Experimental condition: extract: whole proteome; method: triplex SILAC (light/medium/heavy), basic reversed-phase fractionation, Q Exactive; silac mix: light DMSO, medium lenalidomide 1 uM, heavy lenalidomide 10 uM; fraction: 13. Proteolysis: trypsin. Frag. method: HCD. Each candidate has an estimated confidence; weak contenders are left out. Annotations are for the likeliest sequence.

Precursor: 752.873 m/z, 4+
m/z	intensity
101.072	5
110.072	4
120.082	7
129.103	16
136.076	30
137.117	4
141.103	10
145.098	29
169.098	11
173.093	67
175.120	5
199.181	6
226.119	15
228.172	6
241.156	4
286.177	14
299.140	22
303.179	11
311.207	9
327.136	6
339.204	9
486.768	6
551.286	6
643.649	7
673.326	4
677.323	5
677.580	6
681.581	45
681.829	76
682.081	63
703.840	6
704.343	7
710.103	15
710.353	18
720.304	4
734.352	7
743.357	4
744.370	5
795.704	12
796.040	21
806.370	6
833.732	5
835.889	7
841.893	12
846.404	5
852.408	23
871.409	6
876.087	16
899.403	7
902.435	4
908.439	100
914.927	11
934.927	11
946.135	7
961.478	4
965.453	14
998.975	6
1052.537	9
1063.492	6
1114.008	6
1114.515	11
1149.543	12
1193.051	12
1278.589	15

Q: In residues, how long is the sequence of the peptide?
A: Residue count: 28.

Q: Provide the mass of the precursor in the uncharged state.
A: 3007.463 Da, calculated as (m/z − 1.00728) × 4.

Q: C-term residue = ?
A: Arginine (R).

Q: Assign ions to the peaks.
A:
mz,ion
175.120,y_1+ +R
303.179,y_2+ +Q
486.768,y_8++
551.286,y_9++ +E
673.326,y_11++ +ED
806.370,y_13++ +HE
841.893,y_14++ +A
899.403,y_15++ +D
934.927,y_16++ +A
998.975,y_17++ +K
1063.492,y_18++ +E
1114.008,y_19++ +T
1149.543,y_20++ +A
1193.051,y_21++ +S
795.704,y_21+++
852.408,y_23+++ +GL
876.087,y_24+++ +A
908.439,y_25+++ +P
681.581,y_25++++
946.135,y_26+++ +L
173.093,b_2+ +TA
286.177,b_3+ +L
145.098,a_2+
141.103,internal-PA-CO
169.098,internal-PA
226.119,internal-PAG
339.204,internal-LPAG
101.072,Imm-Q
110.072,Imm-H
681.829,y_25++++ isotope
682.081,y_25++++ 2nd isotope
796.040,y_21+++ isotope
1114.515,y_19++ isotope

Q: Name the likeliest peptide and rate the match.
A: TALPAGLSATEKADAHEEDELRAAEEQR
Confidence: very strong, 99%
Lower-ranked matches: nothing close